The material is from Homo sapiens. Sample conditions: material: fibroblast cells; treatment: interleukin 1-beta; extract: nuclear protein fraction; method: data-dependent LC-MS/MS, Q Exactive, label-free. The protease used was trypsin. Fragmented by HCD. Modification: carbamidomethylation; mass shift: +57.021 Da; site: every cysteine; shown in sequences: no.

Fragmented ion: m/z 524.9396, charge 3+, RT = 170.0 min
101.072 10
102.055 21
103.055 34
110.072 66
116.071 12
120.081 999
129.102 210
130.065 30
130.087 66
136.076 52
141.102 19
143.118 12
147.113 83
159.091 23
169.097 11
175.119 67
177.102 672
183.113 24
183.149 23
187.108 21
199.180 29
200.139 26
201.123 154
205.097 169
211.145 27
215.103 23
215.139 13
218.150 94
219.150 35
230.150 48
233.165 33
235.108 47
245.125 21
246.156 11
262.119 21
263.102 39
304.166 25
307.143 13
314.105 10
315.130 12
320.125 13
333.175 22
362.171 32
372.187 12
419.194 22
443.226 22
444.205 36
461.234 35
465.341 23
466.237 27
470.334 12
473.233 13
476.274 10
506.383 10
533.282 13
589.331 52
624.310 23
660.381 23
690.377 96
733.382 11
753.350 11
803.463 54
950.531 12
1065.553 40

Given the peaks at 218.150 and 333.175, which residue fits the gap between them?
Subtraction gives 115.025, which matches the residue mass of aspartate (D) (115.027).

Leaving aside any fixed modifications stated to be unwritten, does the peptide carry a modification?
Negative.

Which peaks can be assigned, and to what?
120.081 = immonium F, 177.102 = a_2, 129.102 = y_1-H2O, 205.097 = b_2, 201.123 = y_2-NH3, 690.377 = y_6, 218.150 = y_2, 147.113 = y_1, 130.087 = y_1-NH3, 803.463 = y_7, 589.331 = y_5, 230.150 = int TK, 235.108 = int DF-CO, 1065.553 = y_9, 263.102 = int DF, 444.205 = y_4-NH3, 461.234 = y_4, 362.171 = int FVD, 200.139 = y_2-H2O, 304.166 = int GFV, 215.103 = int VD, 443.226 = y_4-H2O, 419.194 = int GFVD, 333.175 = y_3, 187.108 = int VD-CO, 262.119 = b_3, 215.139 = int LT, 473.233 = int TKQD, 533.282 = y_9^2+, 950.531 = y_8, 315.130 = int QDA, 372.187 = int KQD, 101.072 = immonium Q

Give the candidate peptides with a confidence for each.
#1 GFGFVDFLTKQDAK, probability 0.99

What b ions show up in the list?
b2 and b3.

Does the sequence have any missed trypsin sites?
Cleavage did not occur after K10; the total is 1.

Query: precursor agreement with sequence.
With a calculated m/z of 524.9401, the error comes to -0.9 ppm.

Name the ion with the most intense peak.
At m/z 120.081: immonium F, corresponding to the immonium ion of phenylalanine.